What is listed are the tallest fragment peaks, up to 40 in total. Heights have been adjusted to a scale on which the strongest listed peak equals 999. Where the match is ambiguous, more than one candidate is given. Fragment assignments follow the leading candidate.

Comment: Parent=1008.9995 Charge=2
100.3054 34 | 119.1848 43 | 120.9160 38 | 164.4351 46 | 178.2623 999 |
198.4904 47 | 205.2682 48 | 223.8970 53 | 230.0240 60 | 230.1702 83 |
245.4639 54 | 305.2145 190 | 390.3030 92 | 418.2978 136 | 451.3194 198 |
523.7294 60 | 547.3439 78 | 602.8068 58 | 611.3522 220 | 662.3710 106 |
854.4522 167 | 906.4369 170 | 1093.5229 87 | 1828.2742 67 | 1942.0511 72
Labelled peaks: y1 +K[TMTpro] 451.3194, y2 +C[Carbamidomethyl] 611.3522, y4 +GW 854.4522, b1 +[TMTpro]-I 418.2978, b2 +E 547.3439, b3 +D 662.3710, b5 +ED 906.4369, a1 390.3030, cleaved tag 305.2145
Likeliest peptide: [TMTpro]-IEDEDEQGWC[Carbamidomethyl]K[TMTpro]
Certainty: secure, 99%
PTMs: a TMTpro tag on the N-terminus, carbamidomethylation on C10 and a TMTpro tag on K11
Calculated mass: 2015.9756 Da
Matched intensity: 42%
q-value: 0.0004
Protein: Protein kinase C and casein kinase substrate in neurons protein 2 (Pacsin2, Q9WVE8)
Location: 456-466
Protein's organism: Mus musculus
Neutral mass: 2015.984 Da
Order not shown by the fragments: E4-D5, E6-Q7, G8-W9

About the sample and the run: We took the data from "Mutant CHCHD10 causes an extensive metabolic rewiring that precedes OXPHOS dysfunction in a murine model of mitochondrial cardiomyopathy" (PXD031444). The sample originates from Mus musculus. Sample details: material: heart. enzyme=trypsin. Spectra were recorded on Orbitrap Fusion Lumos using HCD fragmentation.